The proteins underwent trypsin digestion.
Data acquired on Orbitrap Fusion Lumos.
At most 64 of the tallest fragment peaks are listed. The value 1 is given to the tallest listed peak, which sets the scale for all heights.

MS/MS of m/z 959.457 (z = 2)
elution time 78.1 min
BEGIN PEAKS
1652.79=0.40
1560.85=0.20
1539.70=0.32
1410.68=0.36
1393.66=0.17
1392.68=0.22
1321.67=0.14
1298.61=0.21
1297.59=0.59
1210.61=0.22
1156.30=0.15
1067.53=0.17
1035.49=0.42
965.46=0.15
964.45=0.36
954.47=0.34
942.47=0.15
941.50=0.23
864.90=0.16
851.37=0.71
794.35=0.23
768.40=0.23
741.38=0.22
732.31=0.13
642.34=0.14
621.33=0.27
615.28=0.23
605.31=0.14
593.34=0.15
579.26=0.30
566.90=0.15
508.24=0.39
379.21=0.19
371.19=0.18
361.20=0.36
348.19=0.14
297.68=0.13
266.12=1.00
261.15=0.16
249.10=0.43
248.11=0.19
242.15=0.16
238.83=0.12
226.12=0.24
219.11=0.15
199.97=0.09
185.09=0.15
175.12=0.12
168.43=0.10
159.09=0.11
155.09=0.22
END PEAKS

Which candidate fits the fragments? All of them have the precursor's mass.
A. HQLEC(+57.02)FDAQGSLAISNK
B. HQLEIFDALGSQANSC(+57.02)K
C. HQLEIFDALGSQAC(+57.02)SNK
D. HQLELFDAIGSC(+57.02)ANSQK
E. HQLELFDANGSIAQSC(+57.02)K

Option C, HQLEIFDALGSQAC(+57.02)SNK. Matched b and y ions: 8 for A, 16 for B, 18 for C, 15 for D and 12 for E.

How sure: 0.99
Fragment annotation: int(QL) 242.15; b2-H2O 248.11; b2-NH3 249.10; y2 261.15; b2 266.12; y3 348.19; b3-H2O 361.20; int(QLE) 371.19; b3 379.21; b4 508.24; y5 579.26; a5 593.34; b5 621.33; b6 768.40; y7 794.35; y8 851.37; b8 954.47; y9 964.45; y10 1035.49; b9 1067.53; y12 1297.59; b12-H2O 1321.67; b13-H2O 1392.68; b13-NH3 1393.66; b13 1410.68; y14 1539.70; y15 1652.79